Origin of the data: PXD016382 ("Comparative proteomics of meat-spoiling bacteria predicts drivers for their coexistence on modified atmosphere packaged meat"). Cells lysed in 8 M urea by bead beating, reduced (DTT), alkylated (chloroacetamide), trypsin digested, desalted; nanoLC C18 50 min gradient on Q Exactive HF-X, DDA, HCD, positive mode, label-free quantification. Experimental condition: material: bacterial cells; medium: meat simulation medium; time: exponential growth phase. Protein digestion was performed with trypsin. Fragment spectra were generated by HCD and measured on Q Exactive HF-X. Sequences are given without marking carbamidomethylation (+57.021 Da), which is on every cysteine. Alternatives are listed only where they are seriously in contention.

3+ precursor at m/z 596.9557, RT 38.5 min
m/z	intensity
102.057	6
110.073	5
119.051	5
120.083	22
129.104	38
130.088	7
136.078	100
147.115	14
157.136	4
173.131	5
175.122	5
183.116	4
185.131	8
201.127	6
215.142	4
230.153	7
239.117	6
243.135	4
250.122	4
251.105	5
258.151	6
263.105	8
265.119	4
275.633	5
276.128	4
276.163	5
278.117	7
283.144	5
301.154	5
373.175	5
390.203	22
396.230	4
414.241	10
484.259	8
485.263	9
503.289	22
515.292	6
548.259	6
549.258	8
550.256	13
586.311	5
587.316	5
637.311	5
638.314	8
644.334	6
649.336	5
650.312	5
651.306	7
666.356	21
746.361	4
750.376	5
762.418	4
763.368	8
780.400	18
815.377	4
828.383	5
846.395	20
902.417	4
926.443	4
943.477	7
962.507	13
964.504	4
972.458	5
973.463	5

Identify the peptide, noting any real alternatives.
DGKITESDYNYINEK (firm, 99%)

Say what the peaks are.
{"147.115": "y1", "390.203": "y3", "503.289": "y4", "666.356": "y5", "780.400": "y6", "301.154": "b3", "414.241": "b4", "515.292": "b5", "258.151": "b5^2", "644.334": "b6", "846.395": "b8", "129.104": "y1-H2O", "130.088": "y1-NH3", "373.175": "y3-NH3", "763.368": "y6-NH3", "926.443": "y7-NH3", "283.144": "b3-H2O", "396.230": "b4-H2O", "828.383": "b8-H2O", "215.142": "internal IT", "250.122": "internal YN-CO", "278.117": "internal YN", "102.057": "imm. E", "136.078": "imm. Y"}

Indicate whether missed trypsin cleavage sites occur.
Number missed: 1, directly after K3.

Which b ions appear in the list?
b3, b4, b5, b6 and b8.